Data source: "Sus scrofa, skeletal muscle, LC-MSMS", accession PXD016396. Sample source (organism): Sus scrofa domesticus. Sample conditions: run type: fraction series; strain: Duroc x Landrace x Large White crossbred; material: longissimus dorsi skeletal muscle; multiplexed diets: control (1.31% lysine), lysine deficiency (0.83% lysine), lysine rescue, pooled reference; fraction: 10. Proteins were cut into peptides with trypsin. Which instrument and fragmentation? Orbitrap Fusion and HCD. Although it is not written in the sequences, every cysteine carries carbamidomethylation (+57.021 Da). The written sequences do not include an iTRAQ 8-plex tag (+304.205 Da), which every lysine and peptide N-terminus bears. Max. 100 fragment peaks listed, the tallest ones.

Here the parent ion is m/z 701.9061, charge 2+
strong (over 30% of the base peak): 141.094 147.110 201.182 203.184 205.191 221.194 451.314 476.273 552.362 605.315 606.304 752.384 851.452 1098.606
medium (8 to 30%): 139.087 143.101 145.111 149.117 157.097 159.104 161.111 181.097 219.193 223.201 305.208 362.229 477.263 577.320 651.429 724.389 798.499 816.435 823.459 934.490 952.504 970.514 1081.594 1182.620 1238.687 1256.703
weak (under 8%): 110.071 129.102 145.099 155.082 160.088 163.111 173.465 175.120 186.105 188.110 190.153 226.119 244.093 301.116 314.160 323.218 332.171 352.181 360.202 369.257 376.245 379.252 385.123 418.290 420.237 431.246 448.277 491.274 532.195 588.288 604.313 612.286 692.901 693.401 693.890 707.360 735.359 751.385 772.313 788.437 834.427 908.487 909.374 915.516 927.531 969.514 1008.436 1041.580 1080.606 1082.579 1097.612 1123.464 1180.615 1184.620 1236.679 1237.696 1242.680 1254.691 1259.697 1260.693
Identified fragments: intact tag = 305.21, b1 = 362.23, a2 = 448.28, y1 = 451.31, b2 = 476.27, y2 = 552.36, a3 = 577.32, b3-NH3 = 588.29, b3 = 605.32, y3 = 651.43, p-H2O++ = 692.90, p-NH3++ = 693.40, a4 = 724.39, b4-NH3 = 735.36, b4 = 752.38, y4 = 798.50, a5 = 823.46, b5-NH3 = 834.43, b5 = 851.45, y5 = 927.53, b6-H2O = 934.49, b6 = 952.50, y6 = 1041.58
Candidate peptides:
- GNEFVTK (prob. 99%)
Molecular formula: C49[13C]14H103N15[15N]2O18 | Precursor error: -7.2 ppm | Share of listed intensity explained: 34% | Backbone bonds with an ion: 6 of 6 | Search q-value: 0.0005 | Measured neutral mass: 1401.798 Da